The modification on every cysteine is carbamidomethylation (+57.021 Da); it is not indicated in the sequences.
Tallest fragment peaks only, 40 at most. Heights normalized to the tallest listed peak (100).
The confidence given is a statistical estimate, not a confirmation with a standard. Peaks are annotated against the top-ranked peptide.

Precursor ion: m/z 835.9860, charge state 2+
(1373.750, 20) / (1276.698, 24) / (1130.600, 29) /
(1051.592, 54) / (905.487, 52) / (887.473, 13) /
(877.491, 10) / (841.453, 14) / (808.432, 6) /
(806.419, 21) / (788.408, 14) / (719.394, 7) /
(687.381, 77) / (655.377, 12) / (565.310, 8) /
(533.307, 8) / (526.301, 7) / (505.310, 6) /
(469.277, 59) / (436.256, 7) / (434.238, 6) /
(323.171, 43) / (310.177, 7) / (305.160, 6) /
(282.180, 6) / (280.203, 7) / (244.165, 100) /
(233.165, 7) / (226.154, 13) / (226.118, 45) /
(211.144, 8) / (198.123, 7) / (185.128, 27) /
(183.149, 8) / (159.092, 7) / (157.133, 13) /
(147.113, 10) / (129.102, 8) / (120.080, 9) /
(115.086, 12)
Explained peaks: 147.113 = y(1)+ | 244.165 = y(2)+ | 469.277 = y(4)+ | 655.377 = y(6)+ | 841.453 = y(7)+ | 1051.592 = y(9)+ | 526.301 = y(9)++ | 1276.698 = y(11)+ | 1373.750 = y(12)+ | 687.381 = y(12)++ | 185.128 = b(2)+ | 129.102 = y(1)-H2O+ | 226.154 = y(2)-H2O+ | 280.203 = b(3)-H2O+ | 157.133 = a(2)+ | 183.149 = int(LP-CO) | 198.123 = int(PQ-CO) | 211.144 = int(LP) | 226.118 = int(PQ) | 282.180 = int(ALP) | 323.171 = int(PPQ) | 436.256 = int(LPPQ) | 533.307 = int(PPQPL) | 159.092 = imm(W)
Best candidate: LALPPQPLWSVPQPK
Match confidence: very strong
Not ruled out: n/a
Modifications: none | Elemental formula: C81H127N19O19 | Error: +1.1 ppm | Cleavages seen: 9 of 14 | Species: Homo sapiens | Order not fixed by the main ion series: L1-A2, P5-Q6, P7-L8, S10-V11, P12-Q13

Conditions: The specimen is from Homo sapiens. Peptide fragmentation: HCD.